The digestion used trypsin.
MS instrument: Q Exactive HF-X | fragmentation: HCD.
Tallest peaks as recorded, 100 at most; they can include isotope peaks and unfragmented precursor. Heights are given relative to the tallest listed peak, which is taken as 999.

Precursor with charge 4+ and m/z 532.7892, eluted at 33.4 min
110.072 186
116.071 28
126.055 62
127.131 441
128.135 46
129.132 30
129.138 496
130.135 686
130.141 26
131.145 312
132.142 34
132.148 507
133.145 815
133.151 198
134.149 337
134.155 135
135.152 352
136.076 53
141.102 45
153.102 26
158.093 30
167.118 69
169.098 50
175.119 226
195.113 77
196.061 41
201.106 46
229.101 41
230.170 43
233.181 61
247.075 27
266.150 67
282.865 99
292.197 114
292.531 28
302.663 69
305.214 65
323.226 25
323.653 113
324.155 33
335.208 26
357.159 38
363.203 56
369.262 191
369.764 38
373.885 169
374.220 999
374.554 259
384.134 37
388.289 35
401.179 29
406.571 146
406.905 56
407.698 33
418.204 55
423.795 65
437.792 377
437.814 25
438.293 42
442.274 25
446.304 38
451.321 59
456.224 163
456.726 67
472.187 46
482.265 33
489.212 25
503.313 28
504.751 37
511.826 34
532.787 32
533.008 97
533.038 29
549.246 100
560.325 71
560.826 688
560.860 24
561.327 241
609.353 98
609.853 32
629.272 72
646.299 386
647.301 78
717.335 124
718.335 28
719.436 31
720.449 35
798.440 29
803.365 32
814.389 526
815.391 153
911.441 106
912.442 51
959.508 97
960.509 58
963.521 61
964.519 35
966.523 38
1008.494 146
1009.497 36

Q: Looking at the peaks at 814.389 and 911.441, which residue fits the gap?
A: gap=97.052; residue=proline (P); residue mass=97.053

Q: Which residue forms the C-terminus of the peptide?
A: Arginine, symbol R.

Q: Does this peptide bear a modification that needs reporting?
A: Yes, this peptide carries a TMTpro tag on the N-terminus and a TMTpro tag on K1.

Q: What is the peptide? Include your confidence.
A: (+304.21)-K(+304.21)HMDPPPAPMQDR
Conf.: almost certain
Lower-ranked matches: none close

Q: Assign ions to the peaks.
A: imm H (110.072), reporter (127.131), reporter (128.135), reporter (129.132), reporter (129.138), reporter (130.135), reporter (130.141), reporter (131.145), reporter (132.142), reporter (132.148), reporter (133.145), reporter (133.151), reporter (134.149), reporter (134.155), reporter (135.152), internal PA-CO (141.102), y1-NH3 (158.093), internal PP-CO (167.118), internal PA (169.098), y1 (175.119), internal PP (195.113), internal PM-CO (201.106), internal PM (229.101), internal MD (247.075), internal PPA (266.150), b2^3 (292.197), b2^3 13C (292.531), whole tag (305.214), y5^2 (323.653), y5^2 13C (324.155), internal PMQ (357.159), internal PPPA (363.203), b1^2 (369.262), b1^2 13C (369.764), b4^3 (374.220), b4^3 13C (374.554), internal HMD (384.134), y3-NH3 (401.179), b5^3 (406.571), b5^3 13C (406.905), y7^2 (407.698), y3 (418.204), b2^2 (437.792), b2^2 13C (438.293), y8^2 (456.224), y8^2 13C (456.726), internal PMQD (472.187), b3^2 (503.313), y9^2 (504.751), p^4 (532.787), p^4 13C (533.038), y4 (549.246), b4^2 (560.826), b4^2 13C (561.327), b5^2 (609.353), b5^2 13C (609.853), y5-NH3 (629.272), y5 (646.299), y5 13C (647.301), y6 (717.335), y6 13C (718.335), y7 (814.389), y7 13C (815.391), y8 (911.441), y8 13C (912.442), y9 (1008.494), y9 13C (1009.497)

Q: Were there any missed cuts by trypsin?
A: 1 in total, after K1.

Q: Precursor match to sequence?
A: Expected m/z 532.7876; deviation +2.9 ppm.